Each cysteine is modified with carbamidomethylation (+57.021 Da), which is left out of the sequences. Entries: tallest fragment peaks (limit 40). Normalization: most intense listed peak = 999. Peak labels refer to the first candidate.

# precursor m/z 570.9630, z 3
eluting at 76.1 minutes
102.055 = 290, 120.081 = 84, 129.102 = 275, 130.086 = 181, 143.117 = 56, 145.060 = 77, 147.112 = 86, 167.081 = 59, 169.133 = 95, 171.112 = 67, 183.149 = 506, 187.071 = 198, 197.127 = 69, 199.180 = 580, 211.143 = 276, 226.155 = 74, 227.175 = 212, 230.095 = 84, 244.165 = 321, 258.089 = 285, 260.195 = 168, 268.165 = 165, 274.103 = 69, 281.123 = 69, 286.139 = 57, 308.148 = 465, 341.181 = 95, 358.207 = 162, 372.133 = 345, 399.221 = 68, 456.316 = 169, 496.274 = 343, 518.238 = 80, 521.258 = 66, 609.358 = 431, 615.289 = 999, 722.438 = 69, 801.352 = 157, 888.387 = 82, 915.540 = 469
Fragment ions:
- 615.289: y5+
- 183.149: a2+
- 308.148: y5++
- 609.358: b6+
- 372.133: int. PCN
- 496.274: int. PIGLD
- 244.165: y2+
- 102.055: imm E
- 258.089: int. PC
- 211.143: b2+
- 129.102: y1-H2O+
- 187.071: int. GE
- 130.086: y1-NH3+
- 268.165: int. PIG
- 358.207: y3+
- 801.352: y7+
- 341.181: y3-NH3+
- 147.112: y1+
- 230.095: int. PC-CO
- 888.387: y8+
- 518.238: y4+
- 145.060: int. SG
- 226.155: y2-H2O+
- 722.438: b7+
- 274.103: int. SGE
- 399.221: int. IGLD
- 171.112: int. IG
- 286.139: int. GLD
- 143.117: int. IG-CO
Candidate: IPIGLDITSGEPCNPK (99%)
Mods: only the fixed ones; Elemental formula: C74H123N19O25S; Calculated mass: 1709.8658 Da; Precursor mass error: +0.8 ppm; Bonds covered: 10 of 15; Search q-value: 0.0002; Protein: BMA-CCT-6, isoform a (bma-cct-6, A0A0K0IYN9); Species: Brugia malayi

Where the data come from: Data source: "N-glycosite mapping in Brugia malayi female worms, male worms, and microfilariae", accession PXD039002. The biological source of the sample is Brugia malayi. Sample details: material: whole worms; time: adult female; treatment: PNGase F deglycosylation in 18O water; extract: total tryptic peptides (no enrichment). The enzyme used for digestion was trypsin. The spectra come from Q Exactive, and fragmentation was by HCD.